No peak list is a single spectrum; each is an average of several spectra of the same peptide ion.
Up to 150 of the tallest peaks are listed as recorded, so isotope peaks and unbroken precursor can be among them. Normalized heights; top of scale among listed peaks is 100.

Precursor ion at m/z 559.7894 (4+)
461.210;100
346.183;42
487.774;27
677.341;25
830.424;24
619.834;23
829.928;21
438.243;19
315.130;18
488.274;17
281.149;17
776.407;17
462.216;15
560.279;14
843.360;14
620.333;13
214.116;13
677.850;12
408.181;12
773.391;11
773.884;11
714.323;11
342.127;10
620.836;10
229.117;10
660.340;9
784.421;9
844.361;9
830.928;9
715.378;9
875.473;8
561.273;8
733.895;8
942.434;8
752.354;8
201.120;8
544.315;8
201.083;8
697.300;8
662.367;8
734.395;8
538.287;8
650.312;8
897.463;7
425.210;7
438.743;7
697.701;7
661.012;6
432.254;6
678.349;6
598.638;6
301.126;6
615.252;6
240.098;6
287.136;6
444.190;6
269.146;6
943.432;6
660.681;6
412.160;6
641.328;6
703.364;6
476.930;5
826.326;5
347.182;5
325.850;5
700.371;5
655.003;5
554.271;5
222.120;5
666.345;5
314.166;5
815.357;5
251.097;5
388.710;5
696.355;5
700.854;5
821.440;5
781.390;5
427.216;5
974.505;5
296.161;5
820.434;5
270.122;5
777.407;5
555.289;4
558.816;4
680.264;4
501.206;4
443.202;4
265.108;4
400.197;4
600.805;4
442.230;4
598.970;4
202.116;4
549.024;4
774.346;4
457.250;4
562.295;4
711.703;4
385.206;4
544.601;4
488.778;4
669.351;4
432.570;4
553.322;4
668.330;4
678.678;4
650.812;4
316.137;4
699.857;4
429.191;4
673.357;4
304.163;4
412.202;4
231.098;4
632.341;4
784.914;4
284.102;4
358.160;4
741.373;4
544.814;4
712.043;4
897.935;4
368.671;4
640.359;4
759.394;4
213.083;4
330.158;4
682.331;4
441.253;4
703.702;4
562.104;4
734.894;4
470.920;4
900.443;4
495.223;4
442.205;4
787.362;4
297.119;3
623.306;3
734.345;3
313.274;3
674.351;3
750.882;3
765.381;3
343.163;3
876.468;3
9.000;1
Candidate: EQGKPETLDYRVFLVDGGGR [99%]
Mods: none
Share of listed intensity explained: 50%
Bonds covered: 13 of 19
Order not shown by the fragments: E1-Q2, P5-E6, R11-V12, L14-V15, G18-R20
Ion assignments: 201.120 internal LD-CO; 213.083 internal ET-H2O; 222.120 b4(2+); 229.117 internal LD; 231.098 internal ET; 240.098 b2-H2O; 287.136 a3; 297.119 b3-H2O; 315.130 b3; 316.137 b3 isotope; 346.183 y4; 347.182 y4 isotope; 385.206 internal LVDG; 425.210 b4-H2O; 442.230 b8(2+); 443.202 y5-H2O; 444.190 y5-NH3; 461.210 y5; 462.216 y5 isotope; 538.287 y10(2+); 555.289 precursor-H2O(4+); 598.638 y16(3+); 598.970 y16(3+) isotope; 619.834 y11(2+); 620.333 y11(2+) isotope; 620.836 y11(2+) 2nd isotope; 641.328 y17(3+); 650.312 b11-H2O(2+); 650.812 b11-H2O(2+) isotope; 660.340 y18(3+); 660.681 y18(3+) isotope; 661.012 y18(3+) 2nd isotope; 668.330 y12-H2O(2+); 673.357 y7; 674.351 y7 isotope; 677.341 y12(2+); 677.850 y12(2+) isotope; 678.349 y12(2+) 2nd isotope; 699.857 b12-H2O(2+); 700.371 b12-NH3(2+); 733.895 y13(2+); 734.395 y13(2+) isotope; 734.894 y13(2+) 2nd isotope; 752.354 b7-H2O; 773.391 b13-H2O(2+); 773.884 b13-H2O(2+) isotope; 784.421 y14(2+); 784.914 y14(2+) isotope; 820.434 y8; 821.440 y8 isotope; 829.928 b14-H2O(2+); 830.424 b14-NH3(2+); 830.928 b14-NH3(2+) isotope; 897.463 y16(2+); 974.505 b17(2+)

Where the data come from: The sample was prepared from Zea mays. How were the ions fragmented? By CID.